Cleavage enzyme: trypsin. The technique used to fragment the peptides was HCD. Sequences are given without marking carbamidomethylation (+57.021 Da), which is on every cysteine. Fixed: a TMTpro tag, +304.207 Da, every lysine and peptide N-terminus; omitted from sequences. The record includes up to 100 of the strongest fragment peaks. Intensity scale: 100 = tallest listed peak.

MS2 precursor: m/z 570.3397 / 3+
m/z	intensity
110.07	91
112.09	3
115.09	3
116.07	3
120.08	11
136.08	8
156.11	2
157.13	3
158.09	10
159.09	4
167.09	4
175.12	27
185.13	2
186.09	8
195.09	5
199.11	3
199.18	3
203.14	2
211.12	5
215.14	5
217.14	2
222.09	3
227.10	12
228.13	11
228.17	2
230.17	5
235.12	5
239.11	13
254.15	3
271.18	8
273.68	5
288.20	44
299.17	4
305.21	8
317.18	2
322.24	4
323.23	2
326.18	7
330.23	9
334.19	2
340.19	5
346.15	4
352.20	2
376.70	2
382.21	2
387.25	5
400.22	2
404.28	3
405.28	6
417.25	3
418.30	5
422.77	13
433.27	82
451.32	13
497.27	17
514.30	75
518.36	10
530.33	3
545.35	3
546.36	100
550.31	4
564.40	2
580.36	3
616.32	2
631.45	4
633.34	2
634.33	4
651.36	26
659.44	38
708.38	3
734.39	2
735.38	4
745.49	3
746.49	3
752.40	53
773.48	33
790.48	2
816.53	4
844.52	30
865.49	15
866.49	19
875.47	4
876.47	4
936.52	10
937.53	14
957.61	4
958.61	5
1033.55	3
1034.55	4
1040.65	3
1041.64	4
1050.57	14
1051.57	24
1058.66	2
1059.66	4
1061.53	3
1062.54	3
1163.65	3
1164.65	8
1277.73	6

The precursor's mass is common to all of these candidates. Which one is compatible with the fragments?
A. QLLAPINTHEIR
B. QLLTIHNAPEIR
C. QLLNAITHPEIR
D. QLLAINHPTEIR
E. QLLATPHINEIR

The answer is C, QLLNAITHPEIR.

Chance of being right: 0.99
Fragment matches:
110.07: imm(H)
112.09: imm(R-NH3)
157.13: AI-CO internal
158.09: y1-NH3
175.12: y1
185.13: AI internal
186.09: NA internal
199.11: PE-CO internal
211.12: TH-CO internal
215.14: IT internal
227.10: PE internal
228.13: LN internal
235.12: HP internal
239.11: TH internal
271.18: y2-NH3
288.20: y2
299.17: LNA internal
305.21: intact tag
317.18: y5-H2O²⁺
326.18: y5²⁺
334.19: ITH-H2O internal
340.19: PEI internal
352.20: ITH internal
376.70: y6²⁺
400.22: y3-NH3
405.28: a1
417.25: y3
433.27: b1
497.27: y4-NH3
514.30: y4
518.36: a2
546.36: b2
631.45: a3
633.34: y5-H2O
634.33: y5-NH3
651.36: y5
659.44: b3
734.39: y6-H2O
735.38: y6-NH3
745.49: a4
752.40: y6
773.48: b4
816.53: a5
844.52: b5
865.49: y7
936.52: y8
957.61: b6
958.61: b6 M+1
1033.55: y9-NH3
1034.55: y9-NH3 M+1
1040.65: b7-H2O
1041.64: b7-H2O M+1
1050.57: y9
1058.66: b7
1163.65: y10